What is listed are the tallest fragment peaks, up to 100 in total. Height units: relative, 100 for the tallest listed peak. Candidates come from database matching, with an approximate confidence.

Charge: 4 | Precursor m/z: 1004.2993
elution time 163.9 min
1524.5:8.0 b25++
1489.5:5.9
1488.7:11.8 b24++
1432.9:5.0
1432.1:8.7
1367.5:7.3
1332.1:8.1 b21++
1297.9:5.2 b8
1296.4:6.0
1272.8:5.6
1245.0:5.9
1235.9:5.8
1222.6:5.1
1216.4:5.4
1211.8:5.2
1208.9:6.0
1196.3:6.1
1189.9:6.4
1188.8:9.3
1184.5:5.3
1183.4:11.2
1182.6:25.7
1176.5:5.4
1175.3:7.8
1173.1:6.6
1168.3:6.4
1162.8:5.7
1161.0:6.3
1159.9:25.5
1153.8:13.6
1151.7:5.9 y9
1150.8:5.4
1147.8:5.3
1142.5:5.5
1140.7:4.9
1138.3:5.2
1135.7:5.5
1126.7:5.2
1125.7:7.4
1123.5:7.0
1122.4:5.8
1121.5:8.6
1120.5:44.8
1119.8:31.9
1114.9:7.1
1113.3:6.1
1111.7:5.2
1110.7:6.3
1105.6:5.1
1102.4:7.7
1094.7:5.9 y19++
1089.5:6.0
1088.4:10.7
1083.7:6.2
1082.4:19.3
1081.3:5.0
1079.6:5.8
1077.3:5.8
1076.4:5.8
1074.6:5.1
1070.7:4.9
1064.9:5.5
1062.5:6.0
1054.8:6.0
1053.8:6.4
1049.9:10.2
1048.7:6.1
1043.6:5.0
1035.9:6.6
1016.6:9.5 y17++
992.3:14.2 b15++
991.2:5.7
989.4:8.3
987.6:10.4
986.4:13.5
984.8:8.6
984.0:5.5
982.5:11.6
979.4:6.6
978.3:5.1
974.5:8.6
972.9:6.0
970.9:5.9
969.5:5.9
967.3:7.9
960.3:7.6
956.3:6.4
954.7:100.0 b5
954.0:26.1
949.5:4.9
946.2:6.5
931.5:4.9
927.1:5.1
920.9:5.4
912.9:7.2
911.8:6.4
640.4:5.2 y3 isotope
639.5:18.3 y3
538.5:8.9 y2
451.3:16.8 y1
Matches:
* (+304.21)-FLYEPFPVESSLLGVLSDHLN(+0.98)AEIAGGTITSK(+304.21) - favoured, 70%
* (+304.21)-FLYEPFPVESSLLGVLSDHLNAEIAGGTITSK(+304.21) picked at isotope +1 - outside chance, 5%
Precursor neutral mass: 4013.168 Da

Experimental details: The biological material was derived from Homo sapiens. Conditions of this sample: strain: HEK293T; material: cultured cells; extract: AHA-labelled newly synthesized proteins, streptavidin enrichment. Enzyme used for proteolysis: trypsin. For these measurements the instrument was Orbitrap Fusion Lumos and fragmentation was done by CID. Low-resolution MS/MS; allow 0.5 m/z on fragment masses.